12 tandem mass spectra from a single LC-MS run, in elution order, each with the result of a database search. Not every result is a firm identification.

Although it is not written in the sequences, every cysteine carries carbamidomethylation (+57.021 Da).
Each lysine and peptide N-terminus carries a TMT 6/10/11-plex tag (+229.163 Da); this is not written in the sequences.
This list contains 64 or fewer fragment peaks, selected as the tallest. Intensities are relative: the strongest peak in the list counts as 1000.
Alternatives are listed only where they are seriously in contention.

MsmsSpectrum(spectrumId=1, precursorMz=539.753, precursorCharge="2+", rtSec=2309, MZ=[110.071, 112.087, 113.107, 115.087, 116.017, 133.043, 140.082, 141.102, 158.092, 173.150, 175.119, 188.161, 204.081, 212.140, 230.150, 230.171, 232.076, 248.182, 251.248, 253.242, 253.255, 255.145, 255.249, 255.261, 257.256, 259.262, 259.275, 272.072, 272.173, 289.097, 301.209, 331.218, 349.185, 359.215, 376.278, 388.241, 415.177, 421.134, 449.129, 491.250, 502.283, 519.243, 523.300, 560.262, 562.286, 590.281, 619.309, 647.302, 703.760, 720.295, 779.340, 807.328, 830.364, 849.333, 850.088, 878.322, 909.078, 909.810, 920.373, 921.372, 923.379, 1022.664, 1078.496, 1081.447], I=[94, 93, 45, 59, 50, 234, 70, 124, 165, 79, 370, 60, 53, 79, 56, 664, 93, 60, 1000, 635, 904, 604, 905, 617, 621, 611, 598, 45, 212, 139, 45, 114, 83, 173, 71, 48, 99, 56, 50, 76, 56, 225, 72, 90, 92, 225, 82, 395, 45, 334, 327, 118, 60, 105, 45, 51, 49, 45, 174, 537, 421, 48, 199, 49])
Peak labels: 112.087: Imm-R-NH3 | 133.043: Imm-C(cam) | 158.092: y1-NH3 | 175.119: y1 | 230.171: whole tag | 255.145: y2-NH3 | 272.173: y2 | 289.097: int(CAG) | 331.218: a1 | 359.215: b1 | 415.177: y3-NH3 | 449.129: int(CAGC) | 491.250: a2 | 519.243: b2 | 560.262: y5 | 562.286: a3 | 590.281: b3 | 619.309: a4 | 647.302: b4 | 720.295: y6 | 779.340: a5 | 807.328: b5 | 1078.496: prec
Assignment: ECAGCPR, probable
Chemical formula: C39[13C]4H72N13[15N]O14S2; Species: Mytilus galloprovincialis; Residues whose order the peaks leave open: none

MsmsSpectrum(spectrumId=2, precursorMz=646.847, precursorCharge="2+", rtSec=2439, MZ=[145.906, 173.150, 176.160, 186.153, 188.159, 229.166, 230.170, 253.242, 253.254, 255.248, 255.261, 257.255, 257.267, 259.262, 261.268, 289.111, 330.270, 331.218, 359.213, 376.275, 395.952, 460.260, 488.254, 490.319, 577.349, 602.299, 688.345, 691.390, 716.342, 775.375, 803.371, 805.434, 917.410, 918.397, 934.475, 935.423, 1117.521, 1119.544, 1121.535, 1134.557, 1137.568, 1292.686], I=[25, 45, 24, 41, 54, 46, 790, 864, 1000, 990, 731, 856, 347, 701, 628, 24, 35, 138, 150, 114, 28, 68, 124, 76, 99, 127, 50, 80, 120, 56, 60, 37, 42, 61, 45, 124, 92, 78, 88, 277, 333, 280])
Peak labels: 230.170: whole tag | 331.218: a1 | 359.213: b1 | 376.275: y1 | 460.260: a2 | 488.254: b2 | 490.319: y2 | 577.349: y3 | 602.299: b3 | 688.345: a4 | 691.390: y4 | 716.342: b4 | 775.375: a5 | 803.371: b5 | 805.434: y5 | 917.410: b6 | 934.475: y6 | 1292.686: prec
Assignment: EENNSNK, probable
Chemical formula: C47[13C]8H91N13[15N]2O20; Species: Mytilus galloprovincialis; Residues whose order the peaks leave open: none

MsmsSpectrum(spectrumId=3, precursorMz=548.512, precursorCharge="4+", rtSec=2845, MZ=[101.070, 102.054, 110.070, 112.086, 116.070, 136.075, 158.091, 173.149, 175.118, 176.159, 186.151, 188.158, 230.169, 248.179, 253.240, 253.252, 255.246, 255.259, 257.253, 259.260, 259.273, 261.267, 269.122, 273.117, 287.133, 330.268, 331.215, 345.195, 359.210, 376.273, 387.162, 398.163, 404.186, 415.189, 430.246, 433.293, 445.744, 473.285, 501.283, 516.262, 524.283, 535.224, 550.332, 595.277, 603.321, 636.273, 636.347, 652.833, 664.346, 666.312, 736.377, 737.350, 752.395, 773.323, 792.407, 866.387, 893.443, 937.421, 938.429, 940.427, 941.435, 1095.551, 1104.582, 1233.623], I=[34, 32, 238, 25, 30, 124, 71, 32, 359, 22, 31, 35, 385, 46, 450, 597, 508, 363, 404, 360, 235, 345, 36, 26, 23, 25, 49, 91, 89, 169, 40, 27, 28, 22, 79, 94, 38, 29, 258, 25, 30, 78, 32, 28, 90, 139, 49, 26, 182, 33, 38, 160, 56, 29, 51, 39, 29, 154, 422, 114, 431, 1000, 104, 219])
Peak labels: 102.054: Imm-E | 110.070: Imm-H | 112.086: Imm-R-NH3 | 158.091: y1-NH3 | 175.118: y1 | 230.169: whole tag | 273.117: y2-NH3 | 387.162: y3-NH3 | 404.186: y3 | 524.283: b5(2+) | 535.224: y4 | 636.273: y5 | 652.833: b8(2+) | 773.323: y6 | 1104.582: b6 | 1233.623: b7
Assignment: KSEEDGEANHTMNDR, probable
Chemical formula: C82[13C]8H145N25[15N]2O34S; Species: Mytilus galloprovincialis; Residues whose order the peaks leave open: K1-D5, N13-D14

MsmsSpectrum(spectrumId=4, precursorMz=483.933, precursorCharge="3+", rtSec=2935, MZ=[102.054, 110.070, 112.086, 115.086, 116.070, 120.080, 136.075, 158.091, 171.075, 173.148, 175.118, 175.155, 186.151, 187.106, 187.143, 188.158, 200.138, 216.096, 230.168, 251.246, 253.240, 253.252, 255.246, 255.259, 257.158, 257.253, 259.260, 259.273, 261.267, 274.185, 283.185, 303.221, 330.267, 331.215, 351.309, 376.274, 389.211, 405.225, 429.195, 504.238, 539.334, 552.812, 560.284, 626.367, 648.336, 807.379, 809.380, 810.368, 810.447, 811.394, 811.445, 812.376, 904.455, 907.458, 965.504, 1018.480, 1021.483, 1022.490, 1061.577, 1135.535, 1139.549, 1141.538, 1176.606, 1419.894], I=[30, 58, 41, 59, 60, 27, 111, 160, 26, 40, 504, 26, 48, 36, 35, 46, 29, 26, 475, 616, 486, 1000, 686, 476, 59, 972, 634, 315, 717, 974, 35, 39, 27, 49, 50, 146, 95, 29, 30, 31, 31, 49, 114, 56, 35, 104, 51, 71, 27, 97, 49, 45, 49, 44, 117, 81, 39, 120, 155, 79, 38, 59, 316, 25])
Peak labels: 102.054: Imm-E | 112.086: Imm-R-NH3 | 158.091: y1-NH3 | 175.118: y1 | 230.168: whole tag | 257.158: y2-NH3 | 274.185: y2 | 303.221: a1 | 331.215: b1 | 389.211: y3 | 504.238: y4 | 1061.577: b5 | 1176.606: b6
Assignment: TKEEDDVR, probable
Chemical formula: C55[13C]8H106N14[15N]2O22; Species: Mytilus galloprovincialis; Residues whose order the peaks leave open: K2-E4

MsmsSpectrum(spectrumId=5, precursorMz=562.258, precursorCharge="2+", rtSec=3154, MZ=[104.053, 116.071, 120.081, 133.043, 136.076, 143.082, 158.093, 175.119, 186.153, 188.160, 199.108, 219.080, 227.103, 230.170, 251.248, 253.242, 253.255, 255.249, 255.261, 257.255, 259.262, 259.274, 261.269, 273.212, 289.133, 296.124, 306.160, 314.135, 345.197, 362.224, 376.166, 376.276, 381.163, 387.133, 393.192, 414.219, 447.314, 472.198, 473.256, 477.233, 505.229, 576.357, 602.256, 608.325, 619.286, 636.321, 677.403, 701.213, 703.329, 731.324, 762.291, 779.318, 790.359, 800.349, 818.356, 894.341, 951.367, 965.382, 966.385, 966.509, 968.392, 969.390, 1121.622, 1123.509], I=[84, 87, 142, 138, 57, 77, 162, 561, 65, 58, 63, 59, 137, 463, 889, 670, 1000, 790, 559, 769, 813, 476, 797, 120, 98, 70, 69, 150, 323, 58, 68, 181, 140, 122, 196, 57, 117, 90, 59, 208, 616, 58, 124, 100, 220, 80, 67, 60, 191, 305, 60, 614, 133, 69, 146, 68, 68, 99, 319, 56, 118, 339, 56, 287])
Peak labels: 104.053: Imm-M | 133.043: Imm-C(cam) | 158.093: y1-NH3 | 175.119: y1 | 230.170: whole tag | 289.133: y2-NH3 | 296.124: int(PES-H2O) | 306.160: y2 | 314.135: int(PES) | 345.197: b1 | 376.166: y3-NH3 | 387.133: int(CPE) | 393.192: y3 | 477.233: a2 | 505.229: b2 | 602.256: y5-NH3 | 619.286: y5 | 703.329: a4 | 731.324: b4 | 762.291: y6-NH3 | 779.318: y6 | 790.359: a5 | 800.349: b5-H2O | 818.356: b5 | 1123.509: prec
Assignment: DCPESMR, favoured

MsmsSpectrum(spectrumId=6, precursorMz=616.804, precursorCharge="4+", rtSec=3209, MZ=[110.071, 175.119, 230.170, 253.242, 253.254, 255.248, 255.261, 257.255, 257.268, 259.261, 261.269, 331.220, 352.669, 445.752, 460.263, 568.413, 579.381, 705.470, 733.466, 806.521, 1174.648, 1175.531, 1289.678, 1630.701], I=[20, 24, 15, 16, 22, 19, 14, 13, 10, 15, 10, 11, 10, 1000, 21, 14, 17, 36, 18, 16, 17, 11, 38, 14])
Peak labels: 110.071: Imm-H | 175.119: y1 | 230.170: whole tag | 331.220: y2 | 352.669: y5(2+) | 460.263: y3 | 568.413: a3 | 579.381: b3-NH3 | 705.470: a4 | 733.466: b4 | 1174.648: b8 | 1175.531: y9 | 1289.678: b9 | 1630.701: y13
Assignment: RPIHTPQDDQVEDEDERR, probable
Chemical formula: C98[13C]4H163N32[15N]O38; Species: Mytilus galloprovincialis; Residues whose order the peaks leave open: R1-H4, P6-D8, Q10-D13, E14-D15

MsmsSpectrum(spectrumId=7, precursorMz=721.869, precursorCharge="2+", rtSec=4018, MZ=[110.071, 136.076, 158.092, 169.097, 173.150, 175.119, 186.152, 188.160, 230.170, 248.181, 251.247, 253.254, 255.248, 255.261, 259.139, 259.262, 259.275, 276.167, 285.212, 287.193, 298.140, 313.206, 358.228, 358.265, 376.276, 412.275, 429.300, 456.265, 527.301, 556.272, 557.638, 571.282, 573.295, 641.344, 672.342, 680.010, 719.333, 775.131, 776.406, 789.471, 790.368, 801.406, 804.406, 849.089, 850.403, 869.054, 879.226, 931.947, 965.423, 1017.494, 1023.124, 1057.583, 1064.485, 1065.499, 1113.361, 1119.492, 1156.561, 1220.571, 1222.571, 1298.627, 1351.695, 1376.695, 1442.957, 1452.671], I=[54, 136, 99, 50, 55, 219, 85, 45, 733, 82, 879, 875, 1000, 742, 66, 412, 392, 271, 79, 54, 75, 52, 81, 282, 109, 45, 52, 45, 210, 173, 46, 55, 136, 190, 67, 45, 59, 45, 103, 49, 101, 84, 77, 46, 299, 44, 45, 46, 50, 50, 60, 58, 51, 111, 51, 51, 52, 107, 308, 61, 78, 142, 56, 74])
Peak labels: none
Assignment: none found

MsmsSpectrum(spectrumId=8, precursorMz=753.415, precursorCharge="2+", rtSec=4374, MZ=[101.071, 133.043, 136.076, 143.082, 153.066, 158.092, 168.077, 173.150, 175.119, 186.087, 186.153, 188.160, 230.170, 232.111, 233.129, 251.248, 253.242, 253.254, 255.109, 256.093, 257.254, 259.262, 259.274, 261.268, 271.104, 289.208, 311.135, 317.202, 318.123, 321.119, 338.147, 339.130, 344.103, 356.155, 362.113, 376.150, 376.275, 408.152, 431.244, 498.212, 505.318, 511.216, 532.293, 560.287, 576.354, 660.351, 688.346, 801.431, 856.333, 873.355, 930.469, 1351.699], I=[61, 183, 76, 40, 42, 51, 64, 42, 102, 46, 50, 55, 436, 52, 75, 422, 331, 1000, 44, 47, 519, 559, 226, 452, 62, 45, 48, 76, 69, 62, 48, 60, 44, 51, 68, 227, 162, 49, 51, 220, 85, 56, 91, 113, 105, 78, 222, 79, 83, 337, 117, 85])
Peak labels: 101.071: Imm-Q | 230.170: whole tag | 289.208: a1 | 317.202: b1 | 376.275: y1 | 431.244: b2 | 505.318: y2 | 532.293: a3 | 560.287: b3 | 576.354: y3 | 660.351: a4 | 688.346: b4 | 801.431: b5 | 930.469: b6
Assignment: SNEQLEAEK, probable
Chemical formula: C58[13C]8H110N14[15N]2O23; Species: Mytilus galloprovincialis; Residues whose order the peaks leave open: none

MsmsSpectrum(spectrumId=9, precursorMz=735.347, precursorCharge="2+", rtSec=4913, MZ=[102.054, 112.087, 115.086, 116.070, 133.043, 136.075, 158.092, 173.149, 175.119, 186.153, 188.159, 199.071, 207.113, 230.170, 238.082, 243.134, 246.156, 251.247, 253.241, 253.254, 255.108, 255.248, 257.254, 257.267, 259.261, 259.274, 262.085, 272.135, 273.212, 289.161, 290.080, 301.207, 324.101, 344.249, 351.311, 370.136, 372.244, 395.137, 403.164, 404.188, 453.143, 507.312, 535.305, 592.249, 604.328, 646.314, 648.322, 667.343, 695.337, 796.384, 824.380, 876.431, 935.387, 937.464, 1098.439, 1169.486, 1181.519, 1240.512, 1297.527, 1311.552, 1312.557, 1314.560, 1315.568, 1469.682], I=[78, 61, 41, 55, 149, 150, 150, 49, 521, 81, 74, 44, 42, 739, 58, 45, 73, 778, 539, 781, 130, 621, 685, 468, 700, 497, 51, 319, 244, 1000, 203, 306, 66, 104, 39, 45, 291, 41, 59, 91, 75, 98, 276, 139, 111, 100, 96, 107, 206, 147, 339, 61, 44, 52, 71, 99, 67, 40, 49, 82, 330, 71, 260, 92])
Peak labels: 102.054: Imm-E | 112.087: Imm-R-NH3 | 133.043: Imm-C(cam) | 136.075: Imm-Y | 158.092: y1-NH3 | 175.119: y1 | 230.170: whole tag | 272.135: y2-NH3 | 273.212: a1 | 289.161: y2 | 301.207: b1 | 344.249: a2 | 372.244: b2 | 395.137: int(AYC) | 403.164: int(CEL) | 404.188: y3 | 453.143: int(YCE) | 507.312: a3 | 535.305: b3 | 646.314: y5 | 667.343: a4 | 695.337: b4 | 796.384: a5 | 824.380: b5 | 935.387: y7 | 937.464: b6 | 1169.486: y9 | 1469.682: prec
Assignment: AAYCELEDNR, secure
Chemical formula: C58[13C]4H97N16[15N]O22S; Species: Mytilus galloprovincialis; Residues whose order the peaks leave open: none

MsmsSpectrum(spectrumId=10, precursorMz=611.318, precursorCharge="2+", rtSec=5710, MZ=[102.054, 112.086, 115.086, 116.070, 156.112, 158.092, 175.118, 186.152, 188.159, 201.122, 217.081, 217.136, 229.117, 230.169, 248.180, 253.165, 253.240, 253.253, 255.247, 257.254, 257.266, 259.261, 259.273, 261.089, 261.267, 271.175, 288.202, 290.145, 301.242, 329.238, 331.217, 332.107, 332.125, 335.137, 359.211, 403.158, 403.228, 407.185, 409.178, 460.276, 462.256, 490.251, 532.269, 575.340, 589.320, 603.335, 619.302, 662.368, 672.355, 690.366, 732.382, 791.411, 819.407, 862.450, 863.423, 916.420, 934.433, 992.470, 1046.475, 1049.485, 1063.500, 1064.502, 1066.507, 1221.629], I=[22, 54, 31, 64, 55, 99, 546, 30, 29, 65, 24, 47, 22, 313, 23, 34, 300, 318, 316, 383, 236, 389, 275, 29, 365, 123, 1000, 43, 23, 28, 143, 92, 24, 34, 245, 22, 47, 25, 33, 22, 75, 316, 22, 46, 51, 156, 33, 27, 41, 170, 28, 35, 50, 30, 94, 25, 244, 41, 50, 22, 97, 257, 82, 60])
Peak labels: 102.054: Imm-E | 112.086: Imm-R-NH3 | 158.092: y1-NH3 | 175.118: y1 | 201.122: int(IS) | 217.081: int(SE) | 229.117: int(DL) | 230.169: whole tag | 271.175: y2-NH3 | 288.202: y2 | 331.217: a1 | 332.107: int(SED) | 359.211: b1 | 403.228: y3 | 462.256: a2 | 490.251: b2 | 532.269: y4 | 575.340: a3 | 603.335: b3 | 619.302: y5 | 662.368: a4 | 672.355: b4-H2O | 690.366: b4 | 732.382: y6 | 791.411: a5 | 819.407: b5 | 863.423: y7 | 916.420: b6-H2O | 934.433: b6 | 1221.629: prec
Assignment: EMISEDLR, secure
Chemical formula: C48[13C]4H89N12[15N]O18S; Residues whose order the peaks leave open: none

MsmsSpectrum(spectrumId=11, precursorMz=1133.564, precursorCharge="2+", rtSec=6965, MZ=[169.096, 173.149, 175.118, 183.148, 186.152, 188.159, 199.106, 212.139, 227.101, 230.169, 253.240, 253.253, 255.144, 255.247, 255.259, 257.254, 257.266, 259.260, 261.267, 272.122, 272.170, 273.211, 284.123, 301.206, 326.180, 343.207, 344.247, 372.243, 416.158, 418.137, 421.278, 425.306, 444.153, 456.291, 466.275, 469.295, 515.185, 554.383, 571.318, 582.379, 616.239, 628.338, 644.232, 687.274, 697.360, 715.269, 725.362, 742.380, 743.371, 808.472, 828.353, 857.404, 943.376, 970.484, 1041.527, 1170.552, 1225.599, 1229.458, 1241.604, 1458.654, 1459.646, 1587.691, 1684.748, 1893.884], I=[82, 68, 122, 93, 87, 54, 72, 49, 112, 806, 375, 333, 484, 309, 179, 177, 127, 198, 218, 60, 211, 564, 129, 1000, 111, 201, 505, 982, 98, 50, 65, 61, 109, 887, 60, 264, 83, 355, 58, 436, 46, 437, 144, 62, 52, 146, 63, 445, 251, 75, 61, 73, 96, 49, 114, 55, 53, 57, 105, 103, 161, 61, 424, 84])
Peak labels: 169.096: int(AP) | 175.118: y1 | 199.106: int(PE-CO) | 227.101: int(PE) | 230.169: whole tag | 255.144: y2-NH3 | 272.122: int(AEA) | 272.170: y2 | 273.211: a1 | 284.123: int(PEG) | 301.206: b1 | 326.180: y3-NH3 | 343.207: y3 | 344.247: a2 | 372.243: b2 | 418.137: int(EGCA) | 444.153: int(PEGC) | 456.291: y4 | 469.295: b3 | 554.383: a4 | 571.318: y5 | 582.379: b4 | 628.338: y6 | 644.232: int(PEGCAE) | 742.380: y7 | 808.472: b6 | 857.404: y8 | 970.484: y9 | 1041.527: y10 | 1225.599: b10 | 1241.604: y12 | 1458.654: y14 | 1459.646: y14 iso1 | 1587.691: y15 | 1684.748: y16
Assignment: AAPLPEGCAEAIDNGDIAPR, secure
Chemical formula: C93[13C]4H157N26[15N]O33S; Species: Mytilus galloprovincialis; Residues whose order the peaks leave open: G7-C8, A9-E10

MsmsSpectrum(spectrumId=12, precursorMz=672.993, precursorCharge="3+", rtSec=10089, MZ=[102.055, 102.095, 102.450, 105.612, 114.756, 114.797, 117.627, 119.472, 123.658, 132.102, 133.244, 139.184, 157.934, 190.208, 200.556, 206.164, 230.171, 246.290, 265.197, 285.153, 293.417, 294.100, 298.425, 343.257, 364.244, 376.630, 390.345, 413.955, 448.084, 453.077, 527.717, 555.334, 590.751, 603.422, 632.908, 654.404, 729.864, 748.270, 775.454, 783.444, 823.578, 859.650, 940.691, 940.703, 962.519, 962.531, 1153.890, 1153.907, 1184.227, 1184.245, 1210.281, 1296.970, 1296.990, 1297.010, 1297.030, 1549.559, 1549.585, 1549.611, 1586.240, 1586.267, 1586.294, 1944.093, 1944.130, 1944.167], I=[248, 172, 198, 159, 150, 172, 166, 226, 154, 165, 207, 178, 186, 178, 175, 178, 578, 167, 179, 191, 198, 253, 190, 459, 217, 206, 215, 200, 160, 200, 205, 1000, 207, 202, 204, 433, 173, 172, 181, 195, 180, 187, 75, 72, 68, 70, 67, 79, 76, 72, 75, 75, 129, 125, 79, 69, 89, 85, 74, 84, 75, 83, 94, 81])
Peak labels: 102.055: Imm-E | 132.102: y1 | 230.171: whole tag | 343.257: b1 | 555.334: b3 | 654.404: b4 | 783.444: b5
Assignment: IPDVEEEDADNQVAML, favoured

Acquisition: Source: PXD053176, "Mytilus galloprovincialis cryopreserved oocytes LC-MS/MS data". Organism: Mytilus galloprovincialis. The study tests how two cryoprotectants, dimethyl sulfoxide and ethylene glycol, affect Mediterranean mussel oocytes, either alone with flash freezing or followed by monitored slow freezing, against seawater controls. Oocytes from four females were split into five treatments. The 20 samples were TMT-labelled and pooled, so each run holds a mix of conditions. The sample: material: oocytes; multiplexed conditions: seawater control, DMSO 1.5 M, ethylene glycol 1.5 M, each cryoprotectant with flash freezing or monitored slow freezing; fraction: 1. enzyme=trypsin. Spectra from LTQ Orbitrap Elite.